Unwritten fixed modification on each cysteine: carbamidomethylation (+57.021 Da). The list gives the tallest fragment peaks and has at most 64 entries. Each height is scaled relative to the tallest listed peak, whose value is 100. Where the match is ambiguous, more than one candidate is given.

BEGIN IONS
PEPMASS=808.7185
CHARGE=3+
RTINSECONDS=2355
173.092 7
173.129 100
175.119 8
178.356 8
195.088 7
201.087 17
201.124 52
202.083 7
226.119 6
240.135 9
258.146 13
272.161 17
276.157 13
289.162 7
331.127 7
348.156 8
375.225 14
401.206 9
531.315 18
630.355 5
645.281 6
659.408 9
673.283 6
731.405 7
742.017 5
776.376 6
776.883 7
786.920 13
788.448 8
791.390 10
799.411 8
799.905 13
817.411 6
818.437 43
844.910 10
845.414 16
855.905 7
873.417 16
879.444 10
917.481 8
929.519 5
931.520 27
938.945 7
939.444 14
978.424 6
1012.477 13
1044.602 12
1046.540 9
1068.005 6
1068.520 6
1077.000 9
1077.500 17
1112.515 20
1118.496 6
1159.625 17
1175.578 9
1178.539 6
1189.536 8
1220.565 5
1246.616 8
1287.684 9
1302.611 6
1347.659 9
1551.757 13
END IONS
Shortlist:
  SLAEFMGHGFTAEEEEKGVVEK (almost certain, 99%)
Error: +0.9 ppm | Cleavages seen: 17 of 21 | Order not shown by the fragments: S1-L2, G9-F10, G18-V19, E21-K22
Assigned peaks:
int TA 173.09
a2 173.13
int GH 195.09
int AE 201.09
b2 201.12
y2-H2O 258.15
b3 272.16
y2 276.16
int AEF 348.16
y3 375.23
b4 401.21
y5 531.32
y6 659.41
y20+++ 742.02
y14++ 776.38
y14++ iso1 776.88
y7 788.45
y15++ 844.91
y15++ iso1 845.41
y16++ 873.42
y8 917.48
y17++ 938.95
y17++ iso1 939.44
y18++ 1012.48
y9 1046.54
y19-H2O++ 1068.01
y19++ 1077.00
b10 1077.50
y20++ 1112.52
y10 1175.58
b11 1178.54
y11 1246.62
y12 1347.66
y14 1551.76

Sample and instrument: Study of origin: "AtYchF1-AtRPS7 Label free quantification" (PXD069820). The sample was prepared from Arabidopsis thaliana. Recorded for this sample: material: whole seedlings; time: 11 days old. The digestion used trypsin. The instrument in this experiment was Orbitrap Fusion Lumos; ions were fragmented by HCD.